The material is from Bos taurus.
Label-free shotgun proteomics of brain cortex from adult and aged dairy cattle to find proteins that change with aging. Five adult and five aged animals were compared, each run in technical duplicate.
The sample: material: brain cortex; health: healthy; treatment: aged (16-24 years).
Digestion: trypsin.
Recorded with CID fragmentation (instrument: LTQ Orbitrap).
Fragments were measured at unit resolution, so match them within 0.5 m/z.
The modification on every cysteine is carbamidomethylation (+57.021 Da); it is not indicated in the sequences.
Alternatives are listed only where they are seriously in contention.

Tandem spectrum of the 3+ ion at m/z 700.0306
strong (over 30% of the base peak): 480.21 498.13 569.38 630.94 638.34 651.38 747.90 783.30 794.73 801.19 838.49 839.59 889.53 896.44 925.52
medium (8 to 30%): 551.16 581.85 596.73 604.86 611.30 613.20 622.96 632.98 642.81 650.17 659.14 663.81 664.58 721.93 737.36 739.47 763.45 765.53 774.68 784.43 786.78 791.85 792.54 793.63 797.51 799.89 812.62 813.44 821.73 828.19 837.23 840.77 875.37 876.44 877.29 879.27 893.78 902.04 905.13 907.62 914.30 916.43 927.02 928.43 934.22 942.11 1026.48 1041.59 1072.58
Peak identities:
* 638.34 = y_5
* 737.36 = y_6 +V
* 838.49 = y_7 +T
* 925.52 = y_8 +S
* 1072.58 = y_9 +F
* 651.38 = y_11^2+ +ND
* 765.53 = y_13^2+ +DI
* 801.19 = y_14^2+ +A
* 569.38 = b_6
* 797.51 = b_8 +DI
* 1026.48 = b_10 +ND
* 630.94 = b_12^2+ +FS
Match: ATVLLADINDFSTVNDVYK
Confidence: near certain, 99%
Molecular formula: C94H148N22O32; Precursor mass error: +3.3 ppm; Matched intensity: 27%; Bond coverage: 8 of 18; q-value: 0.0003; Source protein: 2-iminobutanoate/2-iminopropanoate deaminase (RIDA, Q3T114); Protein positions: 79-97; Observed mass: 2097.070 Da; Order not shown by the fragments: A1-L5, D7-I8, N9-D10, N15-K19